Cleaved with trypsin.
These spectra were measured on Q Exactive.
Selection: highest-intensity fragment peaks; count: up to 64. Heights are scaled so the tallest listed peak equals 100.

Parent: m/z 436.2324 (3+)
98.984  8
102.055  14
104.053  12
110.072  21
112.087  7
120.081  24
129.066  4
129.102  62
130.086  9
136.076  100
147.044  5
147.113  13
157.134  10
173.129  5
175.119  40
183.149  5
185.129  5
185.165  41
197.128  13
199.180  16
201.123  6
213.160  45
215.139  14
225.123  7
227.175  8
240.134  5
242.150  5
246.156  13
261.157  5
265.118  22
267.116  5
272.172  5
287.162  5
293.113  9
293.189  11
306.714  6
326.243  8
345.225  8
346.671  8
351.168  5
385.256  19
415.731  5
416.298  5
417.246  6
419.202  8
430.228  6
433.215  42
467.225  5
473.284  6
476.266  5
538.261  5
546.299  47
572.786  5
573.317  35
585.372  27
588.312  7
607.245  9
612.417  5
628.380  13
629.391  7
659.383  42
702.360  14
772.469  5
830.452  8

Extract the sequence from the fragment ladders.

Since the precursor at m/z 436.2324 has charge 3+, its neutral mass is 1305.675 Da.

Start at 19.018 (water plus a proton) and follow the y series from the C-terminus:
y1 175.119: +156.101 = R
y2 246.156: +71.037 = A
y3 345.225: +99.069 = V
y4 476.266: +131.041 = M
y5 573.317: +97.051 = P
y6 702.360: +129.043 = E
y7 830.452: +128.092 = K
The last y ion falls 476.23 short of MH+, which corresponds to residues left unassigned

From these steps alone: <476.23>KEPMVAR.

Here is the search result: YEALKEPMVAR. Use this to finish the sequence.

The gap of 476.23 is YEAL, calculated 476.227.
Total: 1305.675 Da calculated, 1305.675 Da from the precursor.

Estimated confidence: almost certain
Annotation: imm. Y 136.076, y1 175.119, y5 573.317, a2 265.118, y6 702.360, imm. E 102.055, y2 246.156, imm. M 104.053, b2 293.113, y3 345.225, y7 830.452, imm. R-NH3 112.087, precursor-H2O^3+ 430.228, y5^2+ 287.162, y7^2+ 415.731, y4 476.266